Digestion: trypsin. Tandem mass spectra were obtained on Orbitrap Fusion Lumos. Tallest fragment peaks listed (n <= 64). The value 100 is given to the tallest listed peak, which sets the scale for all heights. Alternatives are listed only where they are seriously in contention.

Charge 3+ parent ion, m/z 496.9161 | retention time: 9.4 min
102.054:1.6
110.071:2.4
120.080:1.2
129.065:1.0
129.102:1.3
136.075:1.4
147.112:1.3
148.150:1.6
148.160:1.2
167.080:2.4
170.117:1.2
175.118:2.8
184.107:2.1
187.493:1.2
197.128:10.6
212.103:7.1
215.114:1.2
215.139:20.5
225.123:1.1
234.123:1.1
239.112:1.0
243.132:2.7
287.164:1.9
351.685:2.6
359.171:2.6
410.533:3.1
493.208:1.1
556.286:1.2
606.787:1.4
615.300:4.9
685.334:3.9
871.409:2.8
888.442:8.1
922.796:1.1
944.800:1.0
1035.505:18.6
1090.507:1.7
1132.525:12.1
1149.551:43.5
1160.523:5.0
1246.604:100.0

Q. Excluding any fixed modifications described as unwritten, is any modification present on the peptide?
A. No, none.

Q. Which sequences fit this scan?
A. ELPNFWEQNRR (0.99)

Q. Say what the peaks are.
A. 175.118 (y1 +R) | 287.164 (y4++ +QNR) | 351.685 (y5++ +E) | 888.442 (y6 +W) | 1035.505 (y7 +F) | 1149.551 (y8 +N) | 1246.604 (y9 +P) | 243.132 (b2 +EL) | 685.334 (y5-NH3) | 871.409 (y6-NH3) | 1132.525 (y8-NH3) | 225.123 (b2-H2O) | 102.054 (a1) | 215.139 (a2) | 184.107 (int PN-CO) | 212.103 (int PN) | 359.171 (int PNF) | 120.080 (F immonium)

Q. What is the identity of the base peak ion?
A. m/z 1246.604 is assigned as y9, that is, the last 9 residues (PNFWEQNRR), charge 1+.